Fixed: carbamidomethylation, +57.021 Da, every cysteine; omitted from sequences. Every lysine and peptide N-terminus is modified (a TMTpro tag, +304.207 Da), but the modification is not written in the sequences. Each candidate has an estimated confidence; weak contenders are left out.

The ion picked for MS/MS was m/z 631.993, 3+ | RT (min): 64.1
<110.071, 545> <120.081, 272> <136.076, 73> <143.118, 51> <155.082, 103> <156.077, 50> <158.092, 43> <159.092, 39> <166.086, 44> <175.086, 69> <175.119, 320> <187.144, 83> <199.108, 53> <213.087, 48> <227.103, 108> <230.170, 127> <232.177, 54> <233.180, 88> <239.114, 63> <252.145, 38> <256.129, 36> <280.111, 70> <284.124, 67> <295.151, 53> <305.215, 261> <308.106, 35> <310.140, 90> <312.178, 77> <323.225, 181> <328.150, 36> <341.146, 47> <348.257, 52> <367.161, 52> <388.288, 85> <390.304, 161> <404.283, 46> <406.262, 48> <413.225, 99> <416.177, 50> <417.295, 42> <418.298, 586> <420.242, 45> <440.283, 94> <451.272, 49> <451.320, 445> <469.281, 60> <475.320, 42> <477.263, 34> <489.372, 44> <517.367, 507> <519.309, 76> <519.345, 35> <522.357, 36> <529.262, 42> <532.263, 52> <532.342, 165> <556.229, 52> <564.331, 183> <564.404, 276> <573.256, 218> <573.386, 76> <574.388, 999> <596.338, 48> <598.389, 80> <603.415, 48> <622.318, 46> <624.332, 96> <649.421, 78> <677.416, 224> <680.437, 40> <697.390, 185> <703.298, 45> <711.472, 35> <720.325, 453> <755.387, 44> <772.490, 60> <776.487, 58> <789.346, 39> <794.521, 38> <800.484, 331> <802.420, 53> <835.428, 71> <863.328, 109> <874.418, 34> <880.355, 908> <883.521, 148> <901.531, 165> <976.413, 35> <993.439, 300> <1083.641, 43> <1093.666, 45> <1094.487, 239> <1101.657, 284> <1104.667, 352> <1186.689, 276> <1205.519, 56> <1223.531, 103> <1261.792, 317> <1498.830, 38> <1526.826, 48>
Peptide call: LVGPETLCFCTHR
Assignment confidence: 99%
Mods: only the fixed ones
Chemical formula: C76[13C]7H133N21[15N]2O23S2
Calculated monoisotopic mass: 1892.9562 Da
Cleavages seen: 12 of 12
Protein match: Protein FAM221A (Fam221a, Q4V8D7)
Taxon: Rattus norvegicus
Precursor neutral mass: 1892.957 Da
Residues whose order the peaks leave open: none
Peak identities:
574.388	b3
880.355	y6
418.298	b1
110.071	Imm-H
517.367	b2
720.325	y5
800.484	b5
175.119	y1
993.439	y7
120.081	Imm-F
305.215	tag ion
1094.487	y8
573.256	y4
901.531	b6
390.304	a1
883.521	b6-18
863.328	y6-17
227.103	int PE
155.082	int GP
1223.531	y9
413.225	y3
310.140	int PET-18
312.178	y2
280.111	int CF-28
284.124	int GPE
239.114	int TH
772.490	a5
1205.519	y9-18
199.108	int PE-28
295.151	y2-17
556.229	y4-17
703.298	y5-17
489.372	a2
158.092	y1-17
328.150	int PET
976.413	y7-17
308.106	int CF

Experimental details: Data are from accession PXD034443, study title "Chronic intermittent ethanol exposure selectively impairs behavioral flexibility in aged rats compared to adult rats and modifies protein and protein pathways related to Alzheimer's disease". Sampled organism(s): Rattus norvegicus. Conditions of this sample: material: hippocampus; time: aged (70 weeks old at start); tmt mix: ethanol gavage and water gavage rats; fraction: 10. Enzymatic digestion was performed using trypsin. Measured on Q Exactive HF.